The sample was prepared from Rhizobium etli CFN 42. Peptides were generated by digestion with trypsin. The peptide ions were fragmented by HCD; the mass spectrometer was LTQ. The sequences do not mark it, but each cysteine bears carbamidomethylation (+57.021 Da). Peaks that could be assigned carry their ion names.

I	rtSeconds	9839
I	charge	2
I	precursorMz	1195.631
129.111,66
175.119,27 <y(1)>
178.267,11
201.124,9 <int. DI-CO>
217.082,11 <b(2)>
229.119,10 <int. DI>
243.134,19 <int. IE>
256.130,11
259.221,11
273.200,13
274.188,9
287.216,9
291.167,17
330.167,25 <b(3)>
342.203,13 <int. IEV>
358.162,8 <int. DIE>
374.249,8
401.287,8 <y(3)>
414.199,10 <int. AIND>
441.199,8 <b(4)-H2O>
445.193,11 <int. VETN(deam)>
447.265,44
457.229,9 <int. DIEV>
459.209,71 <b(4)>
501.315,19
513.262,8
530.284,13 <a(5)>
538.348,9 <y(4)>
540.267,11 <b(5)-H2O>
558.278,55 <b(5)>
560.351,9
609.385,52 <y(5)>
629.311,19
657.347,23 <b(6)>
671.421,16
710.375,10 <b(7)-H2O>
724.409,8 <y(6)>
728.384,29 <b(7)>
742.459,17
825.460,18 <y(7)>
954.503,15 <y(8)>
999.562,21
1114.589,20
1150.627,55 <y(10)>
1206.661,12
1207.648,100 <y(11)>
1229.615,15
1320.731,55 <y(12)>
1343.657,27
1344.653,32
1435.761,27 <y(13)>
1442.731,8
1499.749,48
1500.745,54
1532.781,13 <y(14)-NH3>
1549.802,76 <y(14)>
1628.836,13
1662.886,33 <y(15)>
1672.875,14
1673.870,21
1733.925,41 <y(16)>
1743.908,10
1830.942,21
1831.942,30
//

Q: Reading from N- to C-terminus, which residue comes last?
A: Arginine, R.

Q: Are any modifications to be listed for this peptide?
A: Yes. Reportable: deamidation on N17.

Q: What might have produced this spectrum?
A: TDIEVVAINDLGPVETN(deam)AHLLR [0.99]